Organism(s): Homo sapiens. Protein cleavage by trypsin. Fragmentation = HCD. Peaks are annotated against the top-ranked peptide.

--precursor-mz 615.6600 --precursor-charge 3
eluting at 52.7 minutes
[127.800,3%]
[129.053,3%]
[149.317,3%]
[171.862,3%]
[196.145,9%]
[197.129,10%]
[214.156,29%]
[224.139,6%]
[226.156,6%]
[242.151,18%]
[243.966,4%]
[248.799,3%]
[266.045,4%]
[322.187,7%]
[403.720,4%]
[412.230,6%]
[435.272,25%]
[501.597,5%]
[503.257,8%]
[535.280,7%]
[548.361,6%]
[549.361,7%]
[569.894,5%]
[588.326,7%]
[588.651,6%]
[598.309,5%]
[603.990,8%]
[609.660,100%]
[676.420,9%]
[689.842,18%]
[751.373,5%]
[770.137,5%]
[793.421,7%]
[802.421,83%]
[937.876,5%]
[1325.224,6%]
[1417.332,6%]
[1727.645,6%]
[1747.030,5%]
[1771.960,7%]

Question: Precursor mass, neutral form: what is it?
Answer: 1843.958 Da, calculated as (m/z − 1.00728) × 3.

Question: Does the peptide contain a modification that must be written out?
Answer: Yes, the following: oxidation on M10.

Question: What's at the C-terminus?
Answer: R (arginine).

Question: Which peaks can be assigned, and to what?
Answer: 322.19 y2 +FR, 435.27 y3 +L, 548.36 y4 +I, 676.42 y5 +Q, 412.23 y6^2 +M(+15.99), 689.84 y11^2, 802.42 y13^2 +PK, 535.28 y13^3, 242.15 b2 +QL, 403.72 y6-17^2, 793.42 y13-18^2, 224.14 b2-18, 503.26 b9-17^2, 214.16 a2, 609.66 precursor-18^3, 226.16 int PK

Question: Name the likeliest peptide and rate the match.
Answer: QLPKPNQDTM(+15.99)QILFR
Posterior probability: 99%